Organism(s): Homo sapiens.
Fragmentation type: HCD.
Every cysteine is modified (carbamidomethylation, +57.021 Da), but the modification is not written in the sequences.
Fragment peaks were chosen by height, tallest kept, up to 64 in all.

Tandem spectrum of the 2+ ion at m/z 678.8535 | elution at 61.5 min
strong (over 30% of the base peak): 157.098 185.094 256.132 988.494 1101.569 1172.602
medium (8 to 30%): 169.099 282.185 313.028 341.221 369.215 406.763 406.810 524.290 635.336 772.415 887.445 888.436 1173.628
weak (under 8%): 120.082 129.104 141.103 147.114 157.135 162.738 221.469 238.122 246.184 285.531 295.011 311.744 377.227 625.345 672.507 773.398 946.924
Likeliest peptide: SPALTDFTFMVK - confident
Modified residues: none; Precursor error: +9.5 ppm; Share of listed intensity explained: 86%; Organism: Homo sapiens; Measured neutral mass: 1355.692 Da; Residues whose order the peaks leave open: none
Peak identities:
m/z 120.082: F immonium
m/z 129.104: y1-H2O
m/z 141.103: int(PA-CO)
m/z 147.114: y1
m/z 157.098: a2
m/z 169.099: int(PA)
m/z 185.094: b2
m/z 238.122: b3-H2O
m/z 246.184: y2
m/z 256.132: b3
m/z 282.185: int(PAL)
m/z 341.221: a4
m/z 369.215: b4
m/z 377.227: y3
m/z 524.290: y4
m/z 625.345: y5
m/z 635.336: y11++
m/z 772.415: y6
m/z 887.445: y7
m/z 988.494: y8
m/z 1101.569: y9
m/z 1172.602: y10